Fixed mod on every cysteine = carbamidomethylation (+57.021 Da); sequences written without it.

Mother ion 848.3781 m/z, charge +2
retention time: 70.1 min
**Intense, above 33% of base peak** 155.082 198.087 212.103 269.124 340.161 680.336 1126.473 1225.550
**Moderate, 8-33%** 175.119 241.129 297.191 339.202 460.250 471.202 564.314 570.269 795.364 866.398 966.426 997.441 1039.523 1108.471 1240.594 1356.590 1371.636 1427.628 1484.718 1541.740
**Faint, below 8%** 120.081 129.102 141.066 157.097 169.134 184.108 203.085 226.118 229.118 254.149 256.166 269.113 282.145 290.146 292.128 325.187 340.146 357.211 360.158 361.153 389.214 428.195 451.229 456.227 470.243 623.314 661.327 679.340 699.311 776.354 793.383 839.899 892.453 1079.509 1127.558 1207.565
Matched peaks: y1 +R 175.119, y2 +D 290.146, y3 +V 389.214, y4 +A 460.250, y5 +Y 623.314, y6 +G 680.336, y7 +D 795.364, y8 +A 866.398, y9 +M 997.441, y10 +E 1126.473, y11 +V 1225.550, y12 +M 1356.590, y13 +A 1427.628, b1 +[+43.0058]-P 141.066, b2 +G 198.087, b3 +A 269.124, b4 +A 340.161, b5 +M 471.202, b6 +V 570.269, b7 +E 699.311, y10-H2O 1108.471, a3 241.129, int AM 203.085, int VE 229.118, int GYA 292.128, int MVE 360.158
Peptide: [+43.0058]-PGAAMVEMADGYAVDR
Match probability: 99%
Mods: carbamylation on the N-terminus
Monoisotopic mass: 1694.7392 Da
Mass error: +1.4 ppm
Intensity explained: 67%
Bond coverage: 15 of 15
Taxon: Homo sapiens
Measured neutral mass: 1694.742 Da
Order taken from the database: none

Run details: Sample organism: Homo sapiens. Sample details: clinical group: histologically normal; time: adult; material: CD4+ T cells; extract: basic reversed-phase peptide fractionation; method: basic reversed-phase fractionation, LTQ Orbitrap Elite; fraction: 14. Peptides were produced with trypsin as the protease. Acquired with HCD fragmentation.